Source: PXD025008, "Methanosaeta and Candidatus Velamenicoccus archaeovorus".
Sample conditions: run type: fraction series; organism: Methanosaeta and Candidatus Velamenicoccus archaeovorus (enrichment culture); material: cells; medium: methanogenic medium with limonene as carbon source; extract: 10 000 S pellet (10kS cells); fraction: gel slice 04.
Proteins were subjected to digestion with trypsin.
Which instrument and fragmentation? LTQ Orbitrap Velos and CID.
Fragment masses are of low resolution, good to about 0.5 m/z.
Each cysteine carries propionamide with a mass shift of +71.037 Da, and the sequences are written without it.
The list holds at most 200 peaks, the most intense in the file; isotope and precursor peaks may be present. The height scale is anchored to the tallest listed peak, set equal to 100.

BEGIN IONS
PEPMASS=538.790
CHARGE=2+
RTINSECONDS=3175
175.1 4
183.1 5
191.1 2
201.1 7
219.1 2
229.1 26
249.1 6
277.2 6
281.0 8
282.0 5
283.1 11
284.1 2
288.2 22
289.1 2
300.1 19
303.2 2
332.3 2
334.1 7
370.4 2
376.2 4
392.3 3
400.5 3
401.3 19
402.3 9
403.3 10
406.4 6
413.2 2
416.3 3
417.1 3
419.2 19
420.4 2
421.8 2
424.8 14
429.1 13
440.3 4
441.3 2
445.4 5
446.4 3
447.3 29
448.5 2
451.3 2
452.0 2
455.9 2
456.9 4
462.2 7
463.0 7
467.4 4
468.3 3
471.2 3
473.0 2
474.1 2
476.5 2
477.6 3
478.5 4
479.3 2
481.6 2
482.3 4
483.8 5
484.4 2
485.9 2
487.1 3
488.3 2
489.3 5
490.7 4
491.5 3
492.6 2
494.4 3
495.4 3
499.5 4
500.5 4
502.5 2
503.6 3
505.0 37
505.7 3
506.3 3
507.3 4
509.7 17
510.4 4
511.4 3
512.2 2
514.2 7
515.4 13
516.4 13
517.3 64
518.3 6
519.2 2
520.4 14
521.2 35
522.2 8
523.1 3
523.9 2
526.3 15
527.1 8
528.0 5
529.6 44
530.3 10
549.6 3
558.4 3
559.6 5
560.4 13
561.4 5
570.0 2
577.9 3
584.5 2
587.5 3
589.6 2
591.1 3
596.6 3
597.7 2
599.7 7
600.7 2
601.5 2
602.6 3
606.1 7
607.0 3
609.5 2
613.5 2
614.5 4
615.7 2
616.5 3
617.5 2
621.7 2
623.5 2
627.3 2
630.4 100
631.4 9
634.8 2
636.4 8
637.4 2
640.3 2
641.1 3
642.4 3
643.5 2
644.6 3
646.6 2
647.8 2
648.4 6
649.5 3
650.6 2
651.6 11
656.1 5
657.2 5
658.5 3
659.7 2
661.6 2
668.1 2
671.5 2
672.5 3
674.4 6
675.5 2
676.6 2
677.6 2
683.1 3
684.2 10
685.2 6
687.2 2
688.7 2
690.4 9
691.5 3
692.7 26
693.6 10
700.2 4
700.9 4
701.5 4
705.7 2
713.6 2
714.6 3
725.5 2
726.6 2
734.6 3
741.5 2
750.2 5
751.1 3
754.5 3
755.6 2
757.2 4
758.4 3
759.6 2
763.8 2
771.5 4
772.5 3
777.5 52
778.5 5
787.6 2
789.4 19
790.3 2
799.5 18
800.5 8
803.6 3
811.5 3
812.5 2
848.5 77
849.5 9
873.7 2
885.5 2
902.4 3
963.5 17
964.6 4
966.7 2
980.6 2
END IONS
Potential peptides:
* IDAFLNDLR, 99%
Calculated mass: 1075.5662 Da
Share of listed intensity explained: 42%
Backbone bonds with an ion: 8 of 8
Observed mass: 1075.565 Da
Fragment ions: 175.1 -> y1 | 229.1 -> b2 | 288.2 -> y2 | 300.1 -> b3 | 403.3 -> y3 | 419.2 -> a4 | 424.8 -> y7^2 | 447.3 -> b4 | 448.5 -> b4 isotope | 517.3 -> y4 | 518.3 -> y4 isotope | 529.6 -> p-H2O^2 | 560.4 -> b5 | 561.4 -> b5 isotope | 630.4 -> y5 | 631.4 -> y5 isotope | 674.4 -> b6 | 675.5 -> b6 isotope | 777.5 -> y6 | 778.5 -> y6 isotope | 789.4 -> b7 | 790.3 -> b7 isotope | 848.5 -> y7 | 849.5 -> y7 isotope | 963.5 -> y8 | 964.6 -> y8 isotope